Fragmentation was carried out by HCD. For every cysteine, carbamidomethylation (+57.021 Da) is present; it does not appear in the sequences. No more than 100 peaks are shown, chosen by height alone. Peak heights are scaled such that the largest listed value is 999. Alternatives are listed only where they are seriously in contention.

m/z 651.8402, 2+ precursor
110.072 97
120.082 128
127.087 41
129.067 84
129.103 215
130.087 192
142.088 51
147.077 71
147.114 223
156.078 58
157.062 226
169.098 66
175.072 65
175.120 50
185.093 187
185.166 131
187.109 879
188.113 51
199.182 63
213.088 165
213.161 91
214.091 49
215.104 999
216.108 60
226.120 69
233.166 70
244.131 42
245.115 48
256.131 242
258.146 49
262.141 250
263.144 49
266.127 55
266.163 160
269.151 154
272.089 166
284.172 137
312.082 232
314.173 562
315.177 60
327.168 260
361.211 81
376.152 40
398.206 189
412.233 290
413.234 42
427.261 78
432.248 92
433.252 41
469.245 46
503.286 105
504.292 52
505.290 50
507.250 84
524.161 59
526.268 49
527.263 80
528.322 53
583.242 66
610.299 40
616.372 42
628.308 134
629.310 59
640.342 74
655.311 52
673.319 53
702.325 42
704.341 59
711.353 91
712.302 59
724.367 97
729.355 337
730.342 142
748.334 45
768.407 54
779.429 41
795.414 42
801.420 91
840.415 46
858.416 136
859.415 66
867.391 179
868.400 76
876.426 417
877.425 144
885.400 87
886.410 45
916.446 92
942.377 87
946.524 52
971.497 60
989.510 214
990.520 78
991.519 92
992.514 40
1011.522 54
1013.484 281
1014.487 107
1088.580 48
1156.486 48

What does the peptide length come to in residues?
12 residues.

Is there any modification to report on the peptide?
No, there is none to report.

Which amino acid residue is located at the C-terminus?
Lysine [K].

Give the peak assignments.
b2	215.10
a2	187.11
b3	314.17
y8	876.43
y7	729.36
y4	412.23
y1	147.11
y1-H2O	129.10
y9	989.51
y1-NH3	130.09
y2-H2O	266.16
y8 iso1	877.43
y2	284.17
y8-H2O	858.42
y6	628.31
VL-CO internal	185.17
imm(F)	120.08
imm(H)	110.07
y9 iso2	991.52
y7-H2O	711.35
VL internal	213.16
GA internal	129.07
y5	527.26
b4	427.26
y9 iso1	990.52
y8-H2O iso1	859.42
b3 iso1	315.18
y9-H2O	971.50
b2 iso1	216.11
y6 iso1	629.31
GAH internal	266.13
a2 iso1	188.11
y10	1088.58
y4 iso1	413.23
y6-H2O	610.30
y9 iso3	992.51

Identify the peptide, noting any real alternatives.
DVVLFTTDGAHK
Confidence: confident, 99%

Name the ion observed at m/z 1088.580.
The signal at m/z 1088.580 is annotated y10: the last 10 residues (VLFTTDGAHK), charge 1+.

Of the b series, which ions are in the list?
b2, b3 and b4.

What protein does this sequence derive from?
Beta-galactosidase (GLB1, P16278), residues 214 to 225.